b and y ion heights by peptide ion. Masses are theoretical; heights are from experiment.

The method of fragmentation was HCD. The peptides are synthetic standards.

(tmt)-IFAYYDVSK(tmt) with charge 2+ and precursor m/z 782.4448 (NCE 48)
343.254(100.0) = b1,
376.276(24.0) = y1,
463.308(29.0) = y2,
490.323(68.0) = b2,
561.360(40.0) = b3,
562.376(24.0) = y3,
677.403(6.0) = y4,
724.423(10.0) = b4,
840.466(4.0) = y5,
887.486(2.0) = b5,
1002.513(7.0) = b6,
1003.530(4.0) = y6

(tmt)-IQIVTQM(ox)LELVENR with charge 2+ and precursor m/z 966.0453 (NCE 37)
175.119(26.0) = y1,
289.162(53.0) = y2,
343.254(77.0) = b1,
418.204(11.0) = y3,
471.313(100.0) = b2,
517.273(8.0) = y4,
584.397(64.0) = b3,
630.357(30.0) = y5,
683.465(56.0) = b4,
759.400(8.0) = y6,
784.513(25.0) = b5,
872.484(14.0) = y7,
912.572(25.0) = b6,
1019.519(1.0) = y8,
1059.607(5.0) = b7,
1147.578(1.0) = y9,
1172.691(1.0) = b8,
1248.625(4.0) = y10,
1301.734(3.0) = b9,
1347.694(3.0) = y11,
1414.818(2.0) = b10,
1460.778(2.0) = y12,
1588.836(4.0) = y13,
1756.972(1.0) = b13

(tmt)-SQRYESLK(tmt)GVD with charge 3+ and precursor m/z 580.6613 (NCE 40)
134.045(12.3) = y1,
233.113(12.3) = y2,
301.185(84.6) = b3 2+,
317.202(53.9) = b1,
382.716(13.8) = b4 2+,
445.261(53.9) = b2,
447.238(90.8) = b5 2+,
490.754(27.7) = b6 2+,
547.296(21.5) = b7 2+,
601.362(9.2) = b3,
647.393(100.0) = y4,
754.435(10.8) = b9 2+,
760.477(30.8) = y5,
847.509(70.8) = y6,
893.468(13.8) = b5,
976.551(20.0) = y7,
980.500(13.8) = b6,
1093.584(24.6) = b7,
1139.615(26.1) = y8

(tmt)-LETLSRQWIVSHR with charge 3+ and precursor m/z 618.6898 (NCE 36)
175.119(100.0) = y1,
312.178(5.6) = y2,
343.254(16.7) = b1,
399.210(11.1) = y3,
465.285(16.7) = b6 2+,
472.297(16.7) = b2,
498.278(22.2) = y4,
529.314(5.6) = b7 2+,
573.345(16.7) = b3,
611.362(22.2) = y5,
622.353(11.1) = b8 2+,
678.896(22.2) = b9 2+,
686.429(11.1) = b4,
691.886(11.1) = y11 2+,
728.430(16.7) = b10 2+,
756.408(11.1) = y12 2+,
771.946(22.2) = b11 2+,
773.461(16.7) = b5,
797.442(22.2) = y6,
840.475(27.8) = b12 2+,
925.500(22.2) = y7

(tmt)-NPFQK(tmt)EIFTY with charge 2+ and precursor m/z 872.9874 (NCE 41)
182.081(5.0) = y1,
283.129(6.0) = y2,
344.213(100.0) = b1,
441.266(13.0) = b2,
537.329(20.0) = b5 2+,
588.334(32.0) = b3,
601.850(83.0) = b6 2+,
658.392(19.0) = b7 2+,
716.393(26.0) = b4,
731.927(7.0) = b8 2+,
782.450(2.0) = b9 2+,
1029.582(14.0) = y6,
1073.651(3.0) = b5,
1157.640(7.0) = y7,
1202.693(6.0) = b6,
1304.709(4.0) = y8,
1401.762(12.0) = y9

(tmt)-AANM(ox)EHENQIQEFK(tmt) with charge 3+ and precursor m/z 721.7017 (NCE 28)
301.207(1.8) = b1,
376.276(21.8) = y1,
450.216(25.5) = b6 2+,
486.287(3.6) = b3,
514.737(40.0) = b7 2+,
523.344(36.4) = y2,
571.759(38.2) = b8 2+,
633.323(3.6) = b4,
635.788(100.0) = b9 2+,
652.387(38.2) = y3,
692.330(54.5) = b10 2+,
701.370(12.7) = y9 2+,
756.359(20.0) = b11 2+,
762.365(9.1) = b5,
780.445(70.9) = y4,
820.880(12.7) = b12 2+,
893.529(25.5) = y5,
899.424(5.5) = b6,
1021.588(7.3) = y6,
1028.467(1.8) = b7,
1135.631(10.9) = y7,
1264.673(3.6) = y8

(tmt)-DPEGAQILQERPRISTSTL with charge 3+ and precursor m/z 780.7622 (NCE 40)
132.102(9.0) = y1,
233.150(12.0) = y2,
345.197(100.0) = b1,
442.250(5.0) = b2,
515.804(6.0) = y9 2+,
571.292(14.0) = b3,
580.325(2.0) = y10 2+,
621.345(1.0) = y6,
628.314(35.0) = b4,
644.354(2.0) = y11 2+,
699.351(31.0) = b5,
700.896(3.0) = y12 2+,
733.894(4.0) = b11 2+,
757.438(1.0) = y13 2+,
777.446(2.0) = y7,
821.468(2.0) = y14 2+,
827.410(37.0) = b6,
856.986(1.0) = y15 2+,
860.471(2.0) = b13 2+,
874.499(12.0) = y8,
885.497(8.0) = y16 2+,
940.494(8.0) = b7,
950.018(2.0) = y17 2+,
998.545(34.0) = y18 2+,
1030.600(2.0) = y9,
1053.578(2.0) = b8,
1054.568(1.0) = b17 2+,
1159.643(1.0) = y10,
1400.786(1.0) = y12

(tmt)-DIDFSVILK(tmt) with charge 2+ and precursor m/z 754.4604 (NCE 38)
345.197(68.0) = b1,
376.276(75.0) = y1,
458.281(21.0) = b2,
489.360(56.0) = y2,
573.308(100.0) = b3,
602.444(39.0) = y3,
701.512(13.0) = y4,
720.377(20.0) = b4,
788.544(22.0) = y5,
807.409(42.0) = b5,
906.477(45.0) = b6,
935.613(34.0) = y6,
1019.561(33.0) = b7,
1050.640(13.0) = y7,
1132.645(15.0) = b8,
1163.724(8.0) = y8

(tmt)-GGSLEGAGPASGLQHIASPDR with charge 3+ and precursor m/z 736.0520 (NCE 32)
175.119(62.5) = y1,
387.199(25.0) = y3,
398.209(25.0) = y7 2+,
474.231(37.5) = y4,
544.329(25.0) = b4,
545.268(100.0) = y5,
590.807(25.0) = y11 2+,
658.352(75.0) = y6,
673.372(37.5) = b5,
674.852(50.0) = y13 2+,
703.363(50.0) = y14 2+,
774.902(50.0) = b15 2+,
795.411(75.0) = y7,
801.430(75.0) = b7,
831.444(25.0) = b16 2+,
858.452(100.0) = b8,
866.963(25.0) = b17 2+,
923.469(37.5) = y8,
1016.518(25.0) = b20 2+,
1026.542(37.5) = b10,
1093.575(25.0) = y10,
1180.607(12.5) = y11,
1411.738(12.5) = b14

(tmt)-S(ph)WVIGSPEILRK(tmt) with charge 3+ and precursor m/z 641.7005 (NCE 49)
376.276(100.0) = y1,
379.776(15.0) = y4 2+,
397.169(21.0) = b1,
492.824(6.0) = y6 2+,
532.377(4.0) = y2,
564.851(7.0) = y8 2+,
621.393(10.0) = y9 2+,
645.461(5.0) = y3,
682.316(12.0) = b3,
758.545(9.0) = y4,
984.640(17.0) = y6,
1128.694(22.0) = y8,
1241.778(13.0) = y9,
1340.846(5.0) = y10